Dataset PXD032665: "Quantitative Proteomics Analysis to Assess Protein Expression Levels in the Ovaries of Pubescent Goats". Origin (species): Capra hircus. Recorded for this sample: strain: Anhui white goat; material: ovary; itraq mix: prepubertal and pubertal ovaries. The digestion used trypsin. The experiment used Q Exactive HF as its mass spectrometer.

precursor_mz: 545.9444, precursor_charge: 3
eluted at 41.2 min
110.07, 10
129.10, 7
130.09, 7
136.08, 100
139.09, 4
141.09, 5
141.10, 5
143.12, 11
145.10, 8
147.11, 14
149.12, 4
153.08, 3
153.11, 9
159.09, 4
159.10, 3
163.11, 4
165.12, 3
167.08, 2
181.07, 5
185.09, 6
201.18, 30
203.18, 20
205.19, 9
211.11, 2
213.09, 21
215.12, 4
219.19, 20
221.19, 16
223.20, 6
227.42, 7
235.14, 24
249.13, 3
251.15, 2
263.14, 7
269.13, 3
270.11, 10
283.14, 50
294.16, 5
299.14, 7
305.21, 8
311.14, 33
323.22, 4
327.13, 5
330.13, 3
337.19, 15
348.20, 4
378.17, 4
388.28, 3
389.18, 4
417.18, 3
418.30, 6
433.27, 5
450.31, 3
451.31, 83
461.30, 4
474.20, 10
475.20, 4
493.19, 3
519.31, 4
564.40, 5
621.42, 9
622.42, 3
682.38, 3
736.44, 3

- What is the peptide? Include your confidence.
  FYYVDDPDGLK[iTRAQ8plex]
Confidence in the match: 99%
Alternatives: none found

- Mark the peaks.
  136.08,immonium Y
185.09,DP-28 internal
213.09,DP internal
235.14,YV-28 internal
263.14,YV internal
270.11,PDG internal
283.14,a2
299.14,YY-28 internal
311.14,b2
327.13,YY internal
330.13,VDD internal
378.17,YVD internal
451.31,y1
474.20,b3
493.19,YVDD internal
564.40,y2
621.42,y3
736.44,y4

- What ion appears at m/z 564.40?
  That's y2 at m/z 564.40, in other words the last 2 residues (LK), charge 1+.

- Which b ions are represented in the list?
  b2 and b3.

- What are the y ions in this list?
  y1, y2, y3 and y4.